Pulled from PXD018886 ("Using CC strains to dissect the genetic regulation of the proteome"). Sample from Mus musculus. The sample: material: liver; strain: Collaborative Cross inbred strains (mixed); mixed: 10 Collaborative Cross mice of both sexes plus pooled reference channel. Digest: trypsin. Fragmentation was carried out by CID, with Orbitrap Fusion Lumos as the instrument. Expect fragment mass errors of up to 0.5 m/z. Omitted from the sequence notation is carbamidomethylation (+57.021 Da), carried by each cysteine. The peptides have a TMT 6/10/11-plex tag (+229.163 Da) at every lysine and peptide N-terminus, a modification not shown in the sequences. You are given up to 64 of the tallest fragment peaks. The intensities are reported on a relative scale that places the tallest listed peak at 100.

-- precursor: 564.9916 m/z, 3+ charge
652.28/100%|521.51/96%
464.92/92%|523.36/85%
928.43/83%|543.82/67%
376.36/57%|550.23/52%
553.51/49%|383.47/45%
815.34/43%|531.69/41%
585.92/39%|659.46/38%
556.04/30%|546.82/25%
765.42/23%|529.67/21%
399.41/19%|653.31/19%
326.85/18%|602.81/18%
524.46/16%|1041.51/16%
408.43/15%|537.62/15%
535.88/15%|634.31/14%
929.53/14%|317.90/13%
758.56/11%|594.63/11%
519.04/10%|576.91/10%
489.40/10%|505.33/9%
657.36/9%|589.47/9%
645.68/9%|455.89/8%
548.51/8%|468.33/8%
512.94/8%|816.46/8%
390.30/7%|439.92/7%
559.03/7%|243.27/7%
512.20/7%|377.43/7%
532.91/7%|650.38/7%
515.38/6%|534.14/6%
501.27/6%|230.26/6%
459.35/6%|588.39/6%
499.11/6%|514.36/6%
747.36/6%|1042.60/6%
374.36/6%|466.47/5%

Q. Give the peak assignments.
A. 376.36 (y1), 523.36 (y2), 652.28 (y3), 326.85 (y3++), 765.42 (y4), 383.47 (y4++), 439.92 (y5++), 468.33 (y6++), 519.04 (y7++), 657.36 (b4), 758.56 (b5), 815.34 (b6), 408.43 (b6++), 928.43 (b7), 464.92 (b7++), 1041.51 (b8), 521.51 (b8++), 585.92 (b9++), 659.46 (b10++), 505.33 (y2-H2O), 634.31 (y3-H2O), 747.36 (y4-H2O), 459.35 (y6-H2O++), 399.41 (b6-H2O++), 455.89 (b7-H2O++), 576.91 (b9-H2O++), 650.38 (b10-H2O++), 501.27 (a3), 559.03 (parent-H2O+++), 377.43 (y1 M+1), 524.46 (y2 M+1), 653.31 (y3 M+1), 816.46 (b6 M+1), 929.53 (b7 M+1), 1042.60 (b8 M+1)

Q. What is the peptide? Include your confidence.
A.
1. ALDQTGLLEM[Oxidation]K 0.99

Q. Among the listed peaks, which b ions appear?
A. b4, b5, b6, b7, b8, b9 and b10.